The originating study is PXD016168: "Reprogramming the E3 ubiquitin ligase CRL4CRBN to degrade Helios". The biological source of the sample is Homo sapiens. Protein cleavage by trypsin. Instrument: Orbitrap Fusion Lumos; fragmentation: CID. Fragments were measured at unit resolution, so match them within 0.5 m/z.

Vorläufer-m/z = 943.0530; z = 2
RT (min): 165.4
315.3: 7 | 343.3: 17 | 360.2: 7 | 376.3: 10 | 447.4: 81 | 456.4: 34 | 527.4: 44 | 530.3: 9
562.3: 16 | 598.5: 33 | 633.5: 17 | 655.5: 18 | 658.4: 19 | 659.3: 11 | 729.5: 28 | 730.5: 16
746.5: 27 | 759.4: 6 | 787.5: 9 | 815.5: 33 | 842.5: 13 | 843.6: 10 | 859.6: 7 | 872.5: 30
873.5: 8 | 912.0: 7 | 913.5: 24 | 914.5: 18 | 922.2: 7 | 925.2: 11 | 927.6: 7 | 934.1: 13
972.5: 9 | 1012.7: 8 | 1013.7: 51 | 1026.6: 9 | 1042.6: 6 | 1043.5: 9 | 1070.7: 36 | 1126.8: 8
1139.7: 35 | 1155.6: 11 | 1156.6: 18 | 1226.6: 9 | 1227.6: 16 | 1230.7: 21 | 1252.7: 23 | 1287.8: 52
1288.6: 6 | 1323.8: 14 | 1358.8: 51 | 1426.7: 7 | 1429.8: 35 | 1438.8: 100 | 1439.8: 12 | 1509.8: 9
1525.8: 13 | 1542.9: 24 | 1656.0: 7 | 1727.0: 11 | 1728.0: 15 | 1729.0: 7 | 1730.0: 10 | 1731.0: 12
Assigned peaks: 376.3 = y1, 447.4 = y2, 562.3 = y3, 633.5 = y4, 746.5 = y5, 859.6 = y6, 1013.7 = y8, 1070.7 = y9, 1230.7 = y10, 1287.8 = y11, 1358.8 = y12, 1429.8 = y13, 1542.9 = y14, 343.3 = b1, 456.4 = b2, 527.4 = b3, 598.5 = b4, 655.5 = b5, 815.5 = b6, 872.5 = b7, 1026.6 = b9, 1139.7 = b10, 1252.7 = b11, 1323.8 = b12, 1438.8 = b13, 1509.8 = b14, 729.5 = y5-NH3, 842.5 = y6-NH3, 1525.8 = y14-NH3, 315.3 = a1, 787.5 = a6, 934.1 = parent-H2O(2+), 730.5 = y5-NH3+i, 873.5 = b7+i, 1288.6 = y11+i, 1439.8 = b13+i
Rank 1: (+229.16)-LLAAGC(+57.02)GPGLLADAK(+229.16) (0.99)
Precursor mass error: +0.3 ppm
Intensity explained: 76%
Bonds covered: 13 of 14
Precursor neutral mass: 1884.091 Da
Residues the ladder does not order: P8-G9